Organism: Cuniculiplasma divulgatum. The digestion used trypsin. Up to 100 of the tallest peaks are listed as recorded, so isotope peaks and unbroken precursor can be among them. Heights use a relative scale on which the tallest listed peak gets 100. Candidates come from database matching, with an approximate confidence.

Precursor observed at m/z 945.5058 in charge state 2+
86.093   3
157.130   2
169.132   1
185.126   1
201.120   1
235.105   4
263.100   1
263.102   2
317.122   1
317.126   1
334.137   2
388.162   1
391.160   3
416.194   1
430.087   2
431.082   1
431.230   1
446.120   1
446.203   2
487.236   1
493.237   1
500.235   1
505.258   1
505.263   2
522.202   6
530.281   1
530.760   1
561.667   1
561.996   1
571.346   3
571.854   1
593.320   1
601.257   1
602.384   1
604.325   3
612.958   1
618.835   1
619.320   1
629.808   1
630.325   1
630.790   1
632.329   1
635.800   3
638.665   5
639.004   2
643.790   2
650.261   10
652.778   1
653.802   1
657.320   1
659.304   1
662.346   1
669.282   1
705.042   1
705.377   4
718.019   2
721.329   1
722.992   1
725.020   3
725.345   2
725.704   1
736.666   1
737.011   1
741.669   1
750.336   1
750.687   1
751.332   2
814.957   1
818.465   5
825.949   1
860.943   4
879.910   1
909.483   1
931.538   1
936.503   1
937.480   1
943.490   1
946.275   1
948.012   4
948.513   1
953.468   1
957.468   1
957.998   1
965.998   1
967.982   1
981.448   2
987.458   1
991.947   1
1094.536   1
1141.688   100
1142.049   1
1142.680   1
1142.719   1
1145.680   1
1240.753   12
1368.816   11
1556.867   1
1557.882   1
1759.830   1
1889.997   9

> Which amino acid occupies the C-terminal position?
Lysine, written K.

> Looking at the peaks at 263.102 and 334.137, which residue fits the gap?
They sit 71.035 apart, and that matches alanine (A) (residue mass 71.037).

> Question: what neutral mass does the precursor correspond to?
First m/z − 1.00728, then × 2: 1888.997 Da.

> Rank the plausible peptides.
* DFAGMQVPIILTVTDAAK	firm

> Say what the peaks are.
201.120 [y2-17], 235.105 [a2], 263.102 [b2], 317.126 [internal GMQ], 334.137 [b3], 391.160 [b4], 416.194 [internal GMQV], 505.263 [y5], 522.202 [b5], 571.346 [y11(2+)], 604.325 [y6], 650.261 [b6], 705.377 [y7], 818.465 [y8], 931.538 [y9], 936.503 [precursor-18(2+)], 1141.688 [y11], 1240.753 [y12], 1368.816 [y13], 1556.867 [y15], 1557.882 [y15 iso1], 1889.997 [precursor]

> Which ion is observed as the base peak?
The peak at m/z 1141.688 belongs to y11, i.e. the last 11 residues (PIILTVTDAAK), charge 1+.

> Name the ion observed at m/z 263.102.
What appears at m/z 263.102 is b2, namely the first 2 residues (DF), charge 1+.

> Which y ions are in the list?
y5, y6, y7, y8, y9, y11, y12, y13 and y15.